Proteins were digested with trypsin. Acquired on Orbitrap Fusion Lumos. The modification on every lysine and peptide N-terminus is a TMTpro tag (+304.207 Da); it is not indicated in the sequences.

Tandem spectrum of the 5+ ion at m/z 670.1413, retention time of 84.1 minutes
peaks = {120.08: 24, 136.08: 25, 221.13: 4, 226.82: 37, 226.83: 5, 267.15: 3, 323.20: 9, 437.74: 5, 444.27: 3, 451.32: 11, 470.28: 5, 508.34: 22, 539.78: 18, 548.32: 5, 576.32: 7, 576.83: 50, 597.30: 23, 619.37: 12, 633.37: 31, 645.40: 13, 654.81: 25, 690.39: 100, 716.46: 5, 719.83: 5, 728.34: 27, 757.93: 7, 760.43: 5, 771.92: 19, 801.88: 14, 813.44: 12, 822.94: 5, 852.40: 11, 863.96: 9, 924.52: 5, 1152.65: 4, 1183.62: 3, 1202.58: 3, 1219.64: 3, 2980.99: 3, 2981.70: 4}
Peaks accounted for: y1 +K at 451.32, y2 +G at 508.34, y3 +H at 645.40, y3²⁺ at 323.20, y4 +D at 760.43, y5²⁺ +N at 437.74, y7²⁺ +GF at 539.78, y8²⁺ +N(deam) at 597.30, y9²⁺ +D at 654.81, y10²⁺ +F at 728.34, y11²⁺ +F at 801.88, y12²⁺ +T at 852.40, b7²⁺ at 548.32, b8 +G at 1152.65, b8²⁺ at 576.83, b9²⁺ +I at 633.37, b10²⁺ +N at 690.39, b11²⁺ +Y at 771.92, y10-NH3²⁺ at 719.83, b12-H2O²⁺ at 813.44, b13-H2O²⁺ at 863.96, imm F at 120.08, imm Y at 136.08
Candidate sequences:
1) FRPYVGAGINYTTFFDN(deam)GFNDHGK (0.98)
PTMs: deamidation on N17 | Elemental formula: C143[13C]14H222N34[15N]4O43 | Share of listed intensity explained: 80% | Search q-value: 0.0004 | Measured neutral mass: 3345.670 Da | Stretches of unproven order: F1-A7, G18-F19